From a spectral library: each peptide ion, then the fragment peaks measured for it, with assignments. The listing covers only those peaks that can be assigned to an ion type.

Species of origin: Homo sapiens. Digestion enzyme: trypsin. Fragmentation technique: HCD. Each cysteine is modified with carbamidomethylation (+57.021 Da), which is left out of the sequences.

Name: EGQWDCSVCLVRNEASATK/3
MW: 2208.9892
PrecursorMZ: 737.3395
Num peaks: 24
101.072 19 imm Q
129.102 8 y1-H2O
147.113 19 y1
159.092 29 imm W
169.061 17 b2-H2O
186.087 16 internal GQ
248.161 11 y2
297.120 58 b3-H2O
315.130 19 b3
406.231 4 y4
438.730 4 y8^2
483.199 5 b4-H2O
488.267 4 y9^2
598.223 4 b5-H2O
624.821 21 y11^2
717.872 33 y13^2
718.375 37 y13^2 isotope
731.660 4 prec-NH3^3
797.890 71 y14^2
846.886 5 y15-NH3^2
855.402 100 y15^2
939.923 12 y16-NH3^2
948.445 64 y16^2
975.519 4 y9
Confidence: almost certain

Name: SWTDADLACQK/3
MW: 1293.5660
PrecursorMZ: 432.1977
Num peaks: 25
101.071 10 imm Q
129.103 27 y1-H2O
130.086 13 y1-NH3
133.043 5 imm C(cam)
147.113 23 y1
159.092 10 imm W
217.082 24 internal TD
232.075 9 internal AC
246.125 38 a2
257.161 12 y2-H2O
258.144 27 y2-NH3
274.120 43 b2
275.170 18 y2
288.118 10 internal TDA
289.096 18 internal CQ
403.146 24 internal TDAD
418.173 9 y3-NH3
435.202 64 y3
489.211 9 y4-NH3
490.194 10 b4
506.240 100 y4
543.219 11 b5-H2O
561.228 10 b5
619.329 27 y5
658.247 14 b6-H2O
Confidence: almost certain